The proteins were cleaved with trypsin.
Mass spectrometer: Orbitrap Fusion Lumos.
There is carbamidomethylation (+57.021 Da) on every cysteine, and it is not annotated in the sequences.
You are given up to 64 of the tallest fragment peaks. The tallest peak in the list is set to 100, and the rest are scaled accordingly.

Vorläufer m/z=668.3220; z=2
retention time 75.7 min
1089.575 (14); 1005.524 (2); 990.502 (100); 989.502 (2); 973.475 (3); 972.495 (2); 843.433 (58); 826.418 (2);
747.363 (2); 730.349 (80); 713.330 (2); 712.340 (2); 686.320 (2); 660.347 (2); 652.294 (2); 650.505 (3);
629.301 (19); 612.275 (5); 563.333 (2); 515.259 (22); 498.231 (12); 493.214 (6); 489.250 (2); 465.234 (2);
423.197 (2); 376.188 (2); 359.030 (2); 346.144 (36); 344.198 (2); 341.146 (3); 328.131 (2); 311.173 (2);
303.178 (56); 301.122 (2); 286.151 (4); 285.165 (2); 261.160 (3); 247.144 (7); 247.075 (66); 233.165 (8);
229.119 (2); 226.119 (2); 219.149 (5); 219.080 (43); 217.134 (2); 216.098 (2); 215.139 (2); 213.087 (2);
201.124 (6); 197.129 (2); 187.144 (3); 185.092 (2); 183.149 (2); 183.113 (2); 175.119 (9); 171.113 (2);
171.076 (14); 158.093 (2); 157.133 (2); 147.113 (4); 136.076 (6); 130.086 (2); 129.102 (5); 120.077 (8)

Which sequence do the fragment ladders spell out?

Precursor (2+) at m/z 668.3220: neutral mass 1334.629 Da.

y series, C-terminal end first, starting from the mass of water plus a proton (19.018):
y1 175.119: +156.101 = R
y2 303.178: +128.059 = Q
y4 515.259: +212.081 = tentatively D + P, order unknown
y5 629.301: +114.042 = N
y6 730.349: +101.048 = T
y7 843.433: +113.084 = L/I
y8 990.502: +147.069 = F
y9 1089.575: +99.073 = V
Taking the last y ion from MH+ leaves 246.06 = tentatively D + M, order unknown

b series (read from the N-terminus; start 1.007, a proton):
b2 247.075: +246.068 = tentatively D + M, order unknown
b3 346.144: +99.069 = V
b4 493.214: +147.070 = F

The steps fix {246.068}VFLTN{212.081}QR, where a mass stands for residues that they leave open. Mass does not tell L from I, so L stands for either.

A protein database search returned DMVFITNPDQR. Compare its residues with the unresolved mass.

246.068 = DM (calculated 246.067)
212.081 = PD (calculated 212.080)
The peptide's calculated mass is 1334.629 Da.

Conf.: high, 99%
Annotated peaks: 175.12 y1, 303.18 y2, 515.26 y4, 629.30 y5, 730.35 y6, 843.43 y7, 990.50 y8, 1089.58 y9, 247.08 b2, 346.14 b3, 493.21 b4, 158.09 y1-NH3, 285.17 y2-H2O, 286.15 y2-NH3, 498.23 y4-NH3, 612.28 y5-NH3, 712.34 y6-H2O, 972.50 y8-H2O, 973.48 y8-NH3, 328.13 b3-H2O, 219.08 a2, 185.09 internal PD-CO, 187.14 internal IT-CO, 197.13 internal IT-H2O, 213.09 internal PD, 215.14 internal IT, 216.10 internal TN, 219.15 internal VF-CO, 233.17 internal FI-CO, 247.14 internal VF, 261.16 internal FI, 341.15 internal PDQ